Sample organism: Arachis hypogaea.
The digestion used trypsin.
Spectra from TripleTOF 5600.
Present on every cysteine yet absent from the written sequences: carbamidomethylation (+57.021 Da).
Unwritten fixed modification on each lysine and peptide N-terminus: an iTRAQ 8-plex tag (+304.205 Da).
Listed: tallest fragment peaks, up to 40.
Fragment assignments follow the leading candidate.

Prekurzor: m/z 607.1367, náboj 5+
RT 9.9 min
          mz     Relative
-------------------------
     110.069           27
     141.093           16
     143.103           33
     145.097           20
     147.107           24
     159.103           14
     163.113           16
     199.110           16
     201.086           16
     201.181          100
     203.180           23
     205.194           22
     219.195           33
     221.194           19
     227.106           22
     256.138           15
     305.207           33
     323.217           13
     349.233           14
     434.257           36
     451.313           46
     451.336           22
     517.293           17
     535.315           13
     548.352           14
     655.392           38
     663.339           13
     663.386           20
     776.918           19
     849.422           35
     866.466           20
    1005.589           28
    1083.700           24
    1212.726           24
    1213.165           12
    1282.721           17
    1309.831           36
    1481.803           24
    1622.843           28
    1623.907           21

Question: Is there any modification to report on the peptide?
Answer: No reportable modification.

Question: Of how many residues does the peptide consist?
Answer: A total of 17 residues.

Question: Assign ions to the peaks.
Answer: 451.313 y1 +K | 1083.700 y4 +AEK | 1212.726 y5 +E | 655.392 y6(2+) +P | 434.257 b1 +E | 849.422 b5 | 1481.803 b8 +KAE | 776.918 b9(2+) +A | 1623.907 b10 +A | 517.293 b2-H2O | 1282.721 b16-NH3(2+)

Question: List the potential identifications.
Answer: ETQADKAEAAVPEAEKK [high]

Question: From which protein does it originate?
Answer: Patellin-3 (Ahy_B03g067309, A0A445A6E4), residues 35 to 51 (shared; other genes: 1).

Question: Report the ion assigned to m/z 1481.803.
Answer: At m/z 1481.803 the ion is b8, which denotes the first 8 residues (ETQADKAE), charge 1+.

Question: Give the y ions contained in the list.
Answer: y1, y4, y5 and y6.

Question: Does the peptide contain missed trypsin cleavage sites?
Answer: 2, on the C-terminal side of K6 and K16.